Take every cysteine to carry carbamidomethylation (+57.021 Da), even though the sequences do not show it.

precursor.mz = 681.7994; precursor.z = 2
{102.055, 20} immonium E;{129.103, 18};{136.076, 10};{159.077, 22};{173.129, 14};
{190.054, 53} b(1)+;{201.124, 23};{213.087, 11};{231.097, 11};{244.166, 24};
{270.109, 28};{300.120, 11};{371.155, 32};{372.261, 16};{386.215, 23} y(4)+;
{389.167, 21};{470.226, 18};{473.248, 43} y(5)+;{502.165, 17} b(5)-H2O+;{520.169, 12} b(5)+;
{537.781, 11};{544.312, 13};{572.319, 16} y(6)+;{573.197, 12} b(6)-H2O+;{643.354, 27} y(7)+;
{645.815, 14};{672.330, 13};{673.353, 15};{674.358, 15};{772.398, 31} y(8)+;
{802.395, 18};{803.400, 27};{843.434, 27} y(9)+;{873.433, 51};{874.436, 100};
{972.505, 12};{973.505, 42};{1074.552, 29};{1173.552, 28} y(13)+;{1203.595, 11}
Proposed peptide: [Acetyl]-M[Oxidation]DGGTAEAVSGPGR
Conf.: confident
Precursor error: -2.9 ppm
Share of listed intensity explained: 33%
Bonds covered: 7 of 13
Organism: Gallus gallus

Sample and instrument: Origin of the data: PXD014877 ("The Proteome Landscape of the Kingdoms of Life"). Sample conditions: organism: Gallus gallus; fraction: high-pH fraction 7. Digest: trypsin. These are HCD spectra acquired on Q Exactive.